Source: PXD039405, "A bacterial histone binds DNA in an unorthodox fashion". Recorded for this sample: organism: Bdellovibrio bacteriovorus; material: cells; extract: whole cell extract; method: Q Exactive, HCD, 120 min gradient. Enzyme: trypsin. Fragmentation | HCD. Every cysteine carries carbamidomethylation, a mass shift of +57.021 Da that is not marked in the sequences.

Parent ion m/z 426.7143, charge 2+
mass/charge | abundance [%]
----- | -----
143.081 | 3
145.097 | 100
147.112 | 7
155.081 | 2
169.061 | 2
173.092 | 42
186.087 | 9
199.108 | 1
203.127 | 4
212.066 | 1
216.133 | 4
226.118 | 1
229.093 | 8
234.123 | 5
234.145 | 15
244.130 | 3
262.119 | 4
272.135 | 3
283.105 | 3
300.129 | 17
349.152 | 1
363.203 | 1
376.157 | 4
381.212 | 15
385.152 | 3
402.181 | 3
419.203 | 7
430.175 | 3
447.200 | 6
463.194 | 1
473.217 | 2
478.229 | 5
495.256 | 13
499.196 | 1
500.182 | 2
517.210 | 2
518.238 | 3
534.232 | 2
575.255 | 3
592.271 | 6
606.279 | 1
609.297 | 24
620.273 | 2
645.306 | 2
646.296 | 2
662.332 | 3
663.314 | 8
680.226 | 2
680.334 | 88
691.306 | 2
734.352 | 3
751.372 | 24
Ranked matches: {"TAANNFSK": 0.99}
Modifications: none
Calculated monoisotopic mass: 851.4137 Da
Precursor mass error: +0.4 ppm
Backbone bonds with an ion: 7 of 7
Protein match: Elongation factor G 2 (fusA2, Q6MP77)
Residues: 418-425
Peak annotations:
- 147.112: y1
- 234.145: y2
- 381.212: y3
- 495.256: y4
- 609.297: y5
- 680.334: y6
- 751.372: y7
- 173.092: b2
- 244.130: b3
- 363.203: y3-H2O
- 478.229: y4-NH3
- 592.271: y5-NH3
- 663.314: y6-NH3
- 734.352: y7-NH3
- 155.081: b2-H2O
- 226.118: b3-H2O
- 145.097: a2
- 216.133: a3
- 143.081: int AA
- 186.087: int AN
- 229.093: int NN
- 234.123: int NF-CO
- 262.119: int NF
- 300.129: int ANN
- 349.152: int NFS
- 447.200: int ANNF
- 463.194: int NNFS